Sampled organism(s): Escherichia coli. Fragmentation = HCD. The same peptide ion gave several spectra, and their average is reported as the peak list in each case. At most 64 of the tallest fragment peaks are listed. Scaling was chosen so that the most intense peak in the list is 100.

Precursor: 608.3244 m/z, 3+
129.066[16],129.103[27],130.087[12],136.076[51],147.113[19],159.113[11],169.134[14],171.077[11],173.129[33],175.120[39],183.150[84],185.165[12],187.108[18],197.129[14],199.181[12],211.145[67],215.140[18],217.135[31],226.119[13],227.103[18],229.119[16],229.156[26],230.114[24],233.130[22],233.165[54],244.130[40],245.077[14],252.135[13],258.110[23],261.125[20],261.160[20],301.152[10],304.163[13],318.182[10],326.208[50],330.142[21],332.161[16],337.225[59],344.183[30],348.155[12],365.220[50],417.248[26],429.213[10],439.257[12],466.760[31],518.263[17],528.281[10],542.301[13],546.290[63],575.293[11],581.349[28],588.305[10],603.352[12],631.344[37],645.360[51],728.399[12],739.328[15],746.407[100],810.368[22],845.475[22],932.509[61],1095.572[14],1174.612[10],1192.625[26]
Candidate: FLGAELPYSVTVEIER (99%)
Molecular formula: C84H131N19O26 | Theoretical neutral mass: 1821.9513 Da | Intensity explained: 60% | Backbone bonds with an ion: 13 of 15 | Taxon: Escherichia coli
Ions assigned:
- 129.066: int(GA)
- 136.076: imm. Y
- 159.113: int(SV-CO)
- 175.120: y1
- 183.150: int(LP-CO)
- 187.108: int(SV)
- 211.145: int(LP)
- 229.119: int(VE)
- 233.130: int(PY-CO)
- 233.165: a2
- 258.110: int(GAE)
- 261.125: int(PY)
- 261.160: b2
- 304.163: y2
- 318.182: b3
- 330.142: int(PYS-H2O)
- 348.155: int(PYS)
- 417.248: y3
- 466.760: y8++
- 518.263: b5
- 528.281: y4-H2O
- 546.290: y4
- 588.305: y10-NH3++
- 603.352: a6
- 631.344: b6
- 645.360: y5
- 728.399: b7
- 746.407: y6
- 845.475: y7
- 932.509: y8
- 1095.572: y9
- 1174.612: y10-H2O
- 1192.625: y10